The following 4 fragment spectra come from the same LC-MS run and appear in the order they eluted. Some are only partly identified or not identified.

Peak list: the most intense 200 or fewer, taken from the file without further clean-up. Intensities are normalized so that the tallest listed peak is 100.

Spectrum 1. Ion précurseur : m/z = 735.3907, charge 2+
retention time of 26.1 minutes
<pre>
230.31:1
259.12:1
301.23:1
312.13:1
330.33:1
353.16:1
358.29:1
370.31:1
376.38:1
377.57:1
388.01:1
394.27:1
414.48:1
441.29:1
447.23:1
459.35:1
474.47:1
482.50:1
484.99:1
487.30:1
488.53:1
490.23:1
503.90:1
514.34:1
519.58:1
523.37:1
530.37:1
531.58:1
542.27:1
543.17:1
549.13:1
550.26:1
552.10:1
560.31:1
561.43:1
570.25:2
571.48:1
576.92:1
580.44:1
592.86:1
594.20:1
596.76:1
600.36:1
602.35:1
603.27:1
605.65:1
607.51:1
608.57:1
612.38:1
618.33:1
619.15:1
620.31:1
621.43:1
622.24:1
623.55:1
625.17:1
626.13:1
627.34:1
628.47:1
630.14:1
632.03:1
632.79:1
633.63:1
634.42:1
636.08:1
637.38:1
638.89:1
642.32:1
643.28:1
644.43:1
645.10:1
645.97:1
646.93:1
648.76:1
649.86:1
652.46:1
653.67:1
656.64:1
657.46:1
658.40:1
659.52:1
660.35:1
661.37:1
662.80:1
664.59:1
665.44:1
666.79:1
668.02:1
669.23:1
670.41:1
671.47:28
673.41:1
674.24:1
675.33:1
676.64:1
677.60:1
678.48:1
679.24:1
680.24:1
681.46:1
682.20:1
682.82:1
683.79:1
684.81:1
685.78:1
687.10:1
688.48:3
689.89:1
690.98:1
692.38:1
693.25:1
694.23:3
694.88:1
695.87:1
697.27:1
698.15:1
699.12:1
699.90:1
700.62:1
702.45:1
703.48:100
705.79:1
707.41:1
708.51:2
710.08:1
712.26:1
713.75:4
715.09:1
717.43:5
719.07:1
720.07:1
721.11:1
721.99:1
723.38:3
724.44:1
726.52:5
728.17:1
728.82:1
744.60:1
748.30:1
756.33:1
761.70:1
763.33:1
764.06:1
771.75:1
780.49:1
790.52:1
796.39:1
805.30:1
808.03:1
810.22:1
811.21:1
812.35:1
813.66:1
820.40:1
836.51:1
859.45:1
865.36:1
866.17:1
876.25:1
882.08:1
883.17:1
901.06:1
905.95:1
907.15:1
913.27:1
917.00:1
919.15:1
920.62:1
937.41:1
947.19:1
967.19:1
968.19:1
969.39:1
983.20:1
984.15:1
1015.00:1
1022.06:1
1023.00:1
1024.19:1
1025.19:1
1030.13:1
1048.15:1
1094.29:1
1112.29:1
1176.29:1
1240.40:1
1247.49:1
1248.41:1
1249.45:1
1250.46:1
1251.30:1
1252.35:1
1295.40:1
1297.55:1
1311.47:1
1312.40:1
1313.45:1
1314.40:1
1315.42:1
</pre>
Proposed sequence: [+229.1629]-QEM[+15.9949]ELAM[+15.9949]K[+229.1629]
Match probability: 60%
Alternative assignments: none in contention
Assignments: 726.52 [precursor-H2O++]

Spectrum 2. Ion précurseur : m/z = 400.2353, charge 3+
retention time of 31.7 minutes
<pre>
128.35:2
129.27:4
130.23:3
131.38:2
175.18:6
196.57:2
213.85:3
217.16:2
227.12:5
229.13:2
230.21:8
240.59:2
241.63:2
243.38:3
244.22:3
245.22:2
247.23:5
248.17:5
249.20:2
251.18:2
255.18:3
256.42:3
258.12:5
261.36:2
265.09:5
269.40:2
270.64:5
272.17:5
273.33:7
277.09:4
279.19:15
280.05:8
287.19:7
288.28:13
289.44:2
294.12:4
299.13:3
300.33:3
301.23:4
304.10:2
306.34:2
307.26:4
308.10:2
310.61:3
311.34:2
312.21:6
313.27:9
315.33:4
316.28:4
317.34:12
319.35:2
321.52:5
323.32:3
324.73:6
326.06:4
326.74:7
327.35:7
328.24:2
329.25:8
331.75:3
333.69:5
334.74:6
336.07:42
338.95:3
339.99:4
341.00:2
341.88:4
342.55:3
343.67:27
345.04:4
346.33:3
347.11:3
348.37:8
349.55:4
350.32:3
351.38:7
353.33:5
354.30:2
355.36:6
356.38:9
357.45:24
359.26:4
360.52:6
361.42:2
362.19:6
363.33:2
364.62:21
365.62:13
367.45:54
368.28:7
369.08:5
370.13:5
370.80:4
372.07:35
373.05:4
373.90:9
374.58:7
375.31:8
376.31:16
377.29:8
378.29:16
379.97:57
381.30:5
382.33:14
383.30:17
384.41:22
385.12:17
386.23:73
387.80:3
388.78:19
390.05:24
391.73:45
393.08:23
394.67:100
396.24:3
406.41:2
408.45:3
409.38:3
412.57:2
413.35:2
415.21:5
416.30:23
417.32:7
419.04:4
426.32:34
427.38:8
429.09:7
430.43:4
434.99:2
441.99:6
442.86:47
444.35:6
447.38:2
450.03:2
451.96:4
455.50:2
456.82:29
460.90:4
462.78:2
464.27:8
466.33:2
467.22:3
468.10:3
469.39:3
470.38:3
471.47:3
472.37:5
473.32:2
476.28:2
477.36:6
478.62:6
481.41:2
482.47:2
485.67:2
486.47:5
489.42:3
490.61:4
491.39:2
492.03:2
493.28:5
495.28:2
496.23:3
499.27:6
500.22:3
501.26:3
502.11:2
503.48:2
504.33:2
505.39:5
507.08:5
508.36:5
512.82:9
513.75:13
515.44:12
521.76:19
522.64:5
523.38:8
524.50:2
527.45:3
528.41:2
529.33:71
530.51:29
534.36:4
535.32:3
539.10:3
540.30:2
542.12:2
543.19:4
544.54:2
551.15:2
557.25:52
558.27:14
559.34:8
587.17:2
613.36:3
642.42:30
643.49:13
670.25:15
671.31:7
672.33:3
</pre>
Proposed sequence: [+229.1629]-SVIIMNHR
Match probability: 99%
Alternative assignments: none in contention
Molecular formula: C49[13C]4H92N15[15N]O13S
Monoisotopic mass: 1197.6855 Da
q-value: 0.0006
Protein: Lysocardiolipin acyltransferase 1 (LCLAT1, Q6UWP7)
Residues: 117-124
Assignments: 312.21 [y2+], 426.32 [y3+], 557.25 [y4+], 279.19 [y4++], 670.25 [y5+], 336.07 [y5++], 317.34 [b1+], 416.30 [b2+], 529.33 [b3+], 642.42 [b4+], 512.82 [b7++], 378.29 [b5-H2O++], 417.32 [b2+ iso1], 427.38 [y3+ iso1], 530.51 [b3+ iso1], 558.27 [y4+ iso1], 643.49 [b4+ iso1], 671.31 [y5+ iso1]

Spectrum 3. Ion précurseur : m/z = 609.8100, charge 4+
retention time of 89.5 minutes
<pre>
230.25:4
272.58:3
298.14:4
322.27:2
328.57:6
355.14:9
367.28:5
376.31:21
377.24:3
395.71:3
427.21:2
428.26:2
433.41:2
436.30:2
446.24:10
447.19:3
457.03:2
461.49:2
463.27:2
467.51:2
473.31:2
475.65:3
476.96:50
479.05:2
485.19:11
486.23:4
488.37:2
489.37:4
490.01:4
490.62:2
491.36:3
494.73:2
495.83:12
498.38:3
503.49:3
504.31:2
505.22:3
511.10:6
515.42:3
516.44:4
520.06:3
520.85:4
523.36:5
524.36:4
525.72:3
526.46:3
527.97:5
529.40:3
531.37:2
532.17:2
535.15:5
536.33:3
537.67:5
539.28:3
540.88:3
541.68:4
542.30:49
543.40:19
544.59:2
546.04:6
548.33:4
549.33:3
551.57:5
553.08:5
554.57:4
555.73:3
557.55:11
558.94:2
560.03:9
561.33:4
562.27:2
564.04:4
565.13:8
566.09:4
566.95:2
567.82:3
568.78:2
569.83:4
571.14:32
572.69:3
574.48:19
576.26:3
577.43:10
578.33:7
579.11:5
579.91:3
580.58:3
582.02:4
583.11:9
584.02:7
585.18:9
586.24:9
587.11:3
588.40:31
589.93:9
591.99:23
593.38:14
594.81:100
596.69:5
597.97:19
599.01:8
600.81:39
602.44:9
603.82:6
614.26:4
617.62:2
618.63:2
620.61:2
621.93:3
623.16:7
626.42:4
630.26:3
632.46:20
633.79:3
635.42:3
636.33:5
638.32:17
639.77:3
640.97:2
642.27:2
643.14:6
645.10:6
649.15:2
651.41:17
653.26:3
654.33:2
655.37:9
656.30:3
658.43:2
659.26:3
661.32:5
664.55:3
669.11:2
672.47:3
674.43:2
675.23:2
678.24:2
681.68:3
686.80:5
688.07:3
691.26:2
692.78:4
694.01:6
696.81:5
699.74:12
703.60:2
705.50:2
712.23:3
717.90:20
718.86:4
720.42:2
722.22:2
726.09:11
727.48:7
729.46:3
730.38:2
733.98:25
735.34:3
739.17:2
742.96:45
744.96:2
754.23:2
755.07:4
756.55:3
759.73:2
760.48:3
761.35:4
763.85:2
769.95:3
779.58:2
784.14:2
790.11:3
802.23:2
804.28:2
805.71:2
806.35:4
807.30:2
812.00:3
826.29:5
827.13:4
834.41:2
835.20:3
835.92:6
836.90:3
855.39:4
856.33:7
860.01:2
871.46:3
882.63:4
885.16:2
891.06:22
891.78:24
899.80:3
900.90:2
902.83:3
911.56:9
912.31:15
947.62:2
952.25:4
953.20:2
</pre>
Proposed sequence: [+229.1629]-SEPAPDSHPHLSPEALGYFR
Match probability: 99%
Alternative assignments: none in contention
Molecular formula: C107[13C]4H163N28[15N]O33
Monoisotopic mass: 2435.2073 Da
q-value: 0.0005
Protein: Nucleolar protein 9 (NOP9, Q86U38)
Residues: 47-66
Assignments: 485.19 [y3+], 542.30 [y4+], 655.37 [y5+], 476.96 [y8++], 912.31 [y16++], 446.24 [b2+], 574.48 [b9++], 742.96 [b12++], 495.83 [b12+++], 571.14 [b14+++], 891.78 [b15++], 594.81 [b15+++], 638.32 [y5-NH3+], 733.98 [b12-H2O++], 632.46 [b16+++ or y17+++], 447.19 [b2+ iso1], 486.23 [y3+ iso1], 656.30 [y5+ iso1]

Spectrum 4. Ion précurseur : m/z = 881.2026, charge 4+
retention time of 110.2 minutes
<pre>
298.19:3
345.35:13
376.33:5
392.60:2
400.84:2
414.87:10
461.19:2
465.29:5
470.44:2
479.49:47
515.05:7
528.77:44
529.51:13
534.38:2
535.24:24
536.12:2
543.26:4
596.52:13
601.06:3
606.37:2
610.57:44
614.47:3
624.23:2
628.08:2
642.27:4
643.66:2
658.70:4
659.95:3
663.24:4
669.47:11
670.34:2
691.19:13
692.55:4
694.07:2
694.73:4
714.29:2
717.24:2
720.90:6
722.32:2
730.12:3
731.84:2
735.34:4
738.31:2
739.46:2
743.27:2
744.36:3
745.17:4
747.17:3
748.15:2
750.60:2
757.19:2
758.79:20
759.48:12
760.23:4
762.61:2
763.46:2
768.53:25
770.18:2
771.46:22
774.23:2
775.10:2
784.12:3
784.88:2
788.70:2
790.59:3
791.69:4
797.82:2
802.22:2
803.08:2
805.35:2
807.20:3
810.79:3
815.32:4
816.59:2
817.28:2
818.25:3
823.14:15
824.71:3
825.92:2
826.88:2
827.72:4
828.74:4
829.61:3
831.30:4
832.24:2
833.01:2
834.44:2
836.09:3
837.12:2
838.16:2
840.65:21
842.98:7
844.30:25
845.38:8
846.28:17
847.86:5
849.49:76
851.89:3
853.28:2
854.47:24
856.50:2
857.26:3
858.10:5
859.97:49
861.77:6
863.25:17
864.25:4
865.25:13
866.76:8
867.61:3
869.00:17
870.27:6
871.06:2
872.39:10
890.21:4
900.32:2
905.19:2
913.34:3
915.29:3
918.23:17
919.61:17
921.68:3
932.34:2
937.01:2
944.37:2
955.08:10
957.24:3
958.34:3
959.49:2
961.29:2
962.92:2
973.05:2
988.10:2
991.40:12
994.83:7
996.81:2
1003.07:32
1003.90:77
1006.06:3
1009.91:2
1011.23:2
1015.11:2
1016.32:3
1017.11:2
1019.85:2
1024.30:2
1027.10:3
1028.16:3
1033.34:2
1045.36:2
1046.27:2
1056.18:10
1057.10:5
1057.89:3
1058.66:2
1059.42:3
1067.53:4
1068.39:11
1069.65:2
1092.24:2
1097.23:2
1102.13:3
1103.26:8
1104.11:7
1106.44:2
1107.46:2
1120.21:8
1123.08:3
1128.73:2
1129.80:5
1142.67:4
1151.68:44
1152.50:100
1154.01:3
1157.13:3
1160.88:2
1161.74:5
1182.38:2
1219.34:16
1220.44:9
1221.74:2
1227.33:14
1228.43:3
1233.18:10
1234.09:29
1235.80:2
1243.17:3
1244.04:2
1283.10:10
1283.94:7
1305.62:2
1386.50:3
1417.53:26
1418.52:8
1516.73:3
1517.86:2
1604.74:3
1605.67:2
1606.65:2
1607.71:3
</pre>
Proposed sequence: [+229.1629]-VSFQHEVYPAEPATGPAAPSQELEERPLSR
Match probability: 90%
Alternative assignments: none in contention
Molecular formula: C153[13C]4H242N41[15N]O50
Monoisotopic mass: 3520.7790 Da
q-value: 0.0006
Protein: Autophagy-related protein 2 homolog A (ATG2A, Q2TAZ0)
Residues: 1489-1518
Assignments: 840.65 [y15++], 869.00 [y16++], 919.61 [y17++], 955.08 [y18++], 1003.90 [y19++], 669.47 [y19+++], 1068.39 [y20++], 1152.50 [y22++], 768.53 [y22+++], 1234.09 [y23++], 823.14 [y23+++], 1283.10 [y24++], 691.19 [b4+], 414.87 [b5++], 479.49 [b6++], 528.77 [b7++], 610.57 [b8++], 758.79 [b11++], 859.97 [y16-H2O++], 535.24 [a3+]

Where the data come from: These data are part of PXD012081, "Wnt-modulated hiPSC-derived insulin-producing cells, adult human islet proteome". This sample is of Homo sapiens origin. Sample conditions: run type: fraction series; material: hiPSC-derived pancreatic endocrine cells and adult pancreatic islets (mixed in TMT pool); extract: basic pH reversed-phase peptide fraction. Cleavage enzyme: trypsin. How were the spectra acquired? On Orbitrap Fusion, using CID. Expect fragment mass errors of up to 0.5 m/z.